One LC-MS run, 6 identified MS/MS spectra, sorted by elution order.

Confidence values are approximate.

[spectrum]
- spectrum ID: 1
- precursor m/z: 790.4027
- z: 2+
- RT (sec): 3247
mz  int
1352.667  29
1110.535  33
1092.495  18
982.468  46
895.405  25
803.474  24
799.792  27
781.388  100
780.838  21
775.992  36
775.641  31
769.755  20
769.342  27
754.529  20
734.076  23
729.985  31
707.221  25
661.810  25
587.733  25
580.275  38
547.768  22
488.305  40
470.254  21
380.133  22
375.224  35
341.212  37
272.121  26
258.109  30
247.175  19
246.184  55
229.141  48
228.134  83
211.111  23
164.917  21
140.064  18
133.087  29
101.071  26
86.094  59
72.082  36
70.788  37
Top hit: QVLEQSEYDIEVK
Certainty: 0.99
Order taken from the database: Q1-V2, S6-D9, V12-K13
Peak labels: 781.388 is p-H2O^2; 228.134 is b2; 86.094 is Imm-L/I; 246.184 is y2; 982.468 is y8; 488.305 is y4; 341.212 is b3; 72.082 is Imm-V; 375.224 is y3; 1110.535 is y9; 258.109 is internal EQ; 1352.667 is y11; 101.071 is a1; 211.111 is b2-NH3; 470.254 is b4; 1092.495 is b9

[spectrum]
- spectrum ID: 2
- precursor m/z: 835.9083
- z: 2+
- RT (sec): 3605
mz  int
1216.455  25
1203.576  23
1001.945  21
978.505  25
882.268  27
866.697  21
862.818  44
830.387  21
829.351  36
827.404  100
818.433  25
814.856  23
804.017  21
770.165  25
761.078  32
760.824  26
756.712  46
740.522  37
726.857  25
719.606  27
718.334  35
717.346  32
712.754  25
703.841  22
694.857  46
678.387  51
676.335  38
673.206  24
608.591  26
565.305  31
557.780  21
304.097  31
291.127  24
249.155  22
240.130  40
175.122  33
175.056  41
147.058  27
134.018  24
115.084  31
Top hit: FATMQNHYNLLYR
Certainty: 0.90
Order taken from the database: F1-A2, M4-N6, H7-Y8, N9-Y12
Peak labels: 827.404 is p-NH3^2; 678.387 is y5; 676.335 is y10^2; 718.334 is y11-NH3^2; 175.122 is y1; 978.505 is y7; 726.857 is y11^2; 1203.576 is y9-NH3

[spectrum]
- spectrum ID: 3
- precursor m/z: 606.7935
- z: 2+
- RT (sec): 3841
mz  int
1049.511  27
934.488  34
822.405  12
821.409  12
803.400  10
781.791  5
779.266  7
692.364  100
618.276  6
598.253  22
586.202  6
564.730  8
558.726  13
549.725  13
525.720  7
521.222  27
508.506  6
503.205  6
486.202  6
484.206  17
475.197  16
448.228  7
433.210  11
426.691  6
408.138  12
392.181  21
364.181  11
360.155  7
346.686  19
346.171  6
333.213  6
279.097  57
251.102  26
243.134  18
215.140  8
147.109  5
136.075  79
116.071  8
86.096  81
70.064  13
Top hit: YDLEPFDSVK
Certainty: 0.99
Order taken from the database: F6-D7, S8-K10
Peak labels: 692.364 is y6; 86.096 is Imm-L/I; 136.075 is Imm-Y; 279.097 is b2; 934.488 is y8; 1049.511 is y9; 521.222 is b4; 251.102 is a2; 392.181 is b3; 346.686 is y6^2; 243.134 is internal LE; 70.064 is Imm-P; 822.405 is y7 M+1; 821.409 is y7; 364.181 is a3; 803.400 is y7-H2O; 215.140 is internal LE-CO; 360.155 is internal PFD; 618.276 is b5; 333.213 is y3

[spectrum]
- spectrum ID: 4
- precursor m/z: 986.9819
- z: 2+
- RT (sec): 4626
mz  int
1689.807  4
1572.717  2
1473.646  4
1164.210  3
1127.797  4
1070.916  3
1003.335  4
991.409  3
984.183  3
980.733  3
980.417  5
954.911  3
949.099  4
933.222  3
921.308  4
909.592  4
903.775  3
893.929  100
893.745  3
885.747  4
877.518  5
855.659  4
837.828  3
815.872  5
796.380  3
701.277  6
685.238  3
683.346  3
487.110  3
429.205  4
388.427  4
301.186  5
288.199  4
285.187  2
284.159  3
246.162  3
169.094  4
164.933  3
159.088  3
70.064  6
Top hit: SVPPWQEVGFYHEELR
Certainty: 0.90
Order taken from the database: S1-V2, P4-Y11, H12-E14, L15-R16
Peak labels: 893.929 is y14^2; 70.064 is Imm-P; 169.094 is b2-H2O; 288.199 is y2; 1689.807 is y13; 683.346 is y5; 284.159 is b3

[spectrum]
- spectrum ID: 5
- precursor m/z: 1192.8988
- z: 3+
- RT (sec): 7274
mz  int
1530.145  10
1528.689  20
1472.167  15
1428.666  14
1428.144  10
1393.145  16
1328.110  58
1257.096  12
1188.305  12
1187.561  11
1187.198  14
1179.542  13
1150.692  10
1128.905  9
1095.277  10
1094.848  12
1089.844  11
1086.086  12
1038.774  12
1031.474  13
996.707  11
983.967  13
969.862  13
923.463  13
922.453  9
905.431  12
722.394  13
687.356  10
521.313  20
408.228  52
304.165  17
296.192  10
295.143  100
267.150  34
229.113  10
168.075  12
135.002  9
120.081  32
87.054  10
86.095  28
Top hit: FFLLNSAEPWQDYDWRDDLVGSVYDQLER
Certainty: 0.90
Order taken from the database: N5-S6, A7-E8, P9-S22, V23-L27, E28-R29
Peak labels: 295.143 is b2; 1328.110 is b22^2; 408.228 is b3; 267.150 is a2; 120.081 is Imm-F; 86.095 is Imm-L/I; 1528.689 is y25^2; 521.313 is b4; 304.165 is y2; 1187.198 is p-NH3^3; 722.394 is b6; 1094.848 is y27^3; 905.431 is b8-NH3; 1428.144 is y23^2; 87.054 is Imm-N; 922.453 is b8

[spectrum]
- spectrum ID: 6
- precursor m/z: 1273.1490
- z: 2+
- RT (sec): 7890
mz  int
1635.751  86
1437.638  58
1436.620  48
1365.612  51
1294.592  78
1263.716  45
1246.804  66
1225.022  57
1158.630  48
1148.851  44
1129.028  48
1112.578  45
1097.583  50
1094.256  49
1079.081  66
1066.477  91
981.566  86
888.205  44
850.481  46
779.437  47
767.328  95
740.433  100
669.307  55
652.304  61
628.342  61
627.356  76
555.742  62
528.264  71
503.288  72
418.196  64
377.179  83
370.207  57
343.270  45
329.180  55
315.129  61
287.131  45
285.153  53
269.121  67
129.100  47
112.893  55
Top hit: IGIASQAVGLAQAALDDAIDYANER
Certainty: 0.90
Order taken from the database: I1-V8, G9-L10, Q12-A13, L15-D16, D17-I19, Y21-R25
Peak labels: 740.433 is b8; 767.328 is y6; 1066.477 is y9; 1635.751 is y15; 981.566 is b11; 1294.592 is y11; 652.304 is y5; 315.129 is internal ANE; 370.207 is internal GLAQ; 329.180 is internal GIAS; 1365.612 is y12; 779.437 is b9-H2O; 287.131 is y2-NH3

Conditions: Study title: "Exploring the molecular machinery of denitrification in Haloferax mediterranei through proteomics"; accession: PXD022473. The sample under study is from Haloferax mediterranei ATCC 33500. Sample details: strain: R-4 (ATCC 33500); material: membrane fraction (detergent micelles); genotype: wild type; treatment: anaerobic with 50 mM nitrate (denitrifying); time: 6 days anaerobic incubation; medium: 20% salt water with 0.5% yeast extract; extract: Triton X-100 solubilised membrane proteins; method: reversed-phase peptide LC, positive ESI QTOF, Auto MS/MS. The digestion used trypsin. Fragmented by CID.